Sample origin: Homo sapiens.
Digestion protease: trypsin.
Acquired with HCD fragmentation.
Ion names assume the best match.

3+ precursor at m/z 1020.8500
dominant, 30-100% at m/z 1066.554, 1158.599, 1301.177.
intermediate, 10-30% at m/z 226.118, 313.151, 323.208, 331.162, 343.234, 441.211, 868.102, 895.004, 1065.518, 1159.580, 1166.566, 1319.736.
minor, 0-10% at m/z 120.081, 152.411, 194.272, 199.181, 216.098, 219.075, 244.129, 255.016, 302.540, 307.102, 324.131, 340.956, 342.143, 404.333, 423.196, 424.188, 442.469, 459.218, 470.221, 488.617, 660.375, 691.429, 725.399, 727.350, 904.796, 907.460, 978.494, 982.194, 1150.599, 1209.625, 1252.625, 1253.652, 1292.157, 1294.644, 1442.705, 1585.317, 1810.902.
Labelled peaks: 120.081 is F immonium; 216.098 is internal-SQ; 226.118 is b3-H2O; 244.129 is b3; 313.151 is b4-H2O; 323.208 is internal-PPK; 331.162 is b4; 343.234 is y3; 441.211 is b5-H2O; 459.218 is b5; 907.460 is y8; 978.494 is y9; 1065.518 is y10; 1066.554 is y20^2; 1158.599 is y22^2; 1166.566 is y11; 1252.625 is y24^2; 1292.157 is y25-H2O^2; 1294.644 is y12; 1301.177 is y25^2
Best hit: GSVSQPSTPSPPKPTGIFQTSANSSFEPVK with an M+1 precursor, fairly high, 90%
Mods: none; Molecular formula: C135H211N35O46; Calculated monoisotopic mass: 3058.5247 Da; Share of listed intensity explained: 65%; Protein: Protein transport protein Sec16A (SEC16A, O15027); Protein's organism: Homo sapiens; Observed mass: 3059.528 Da (M+1 peak)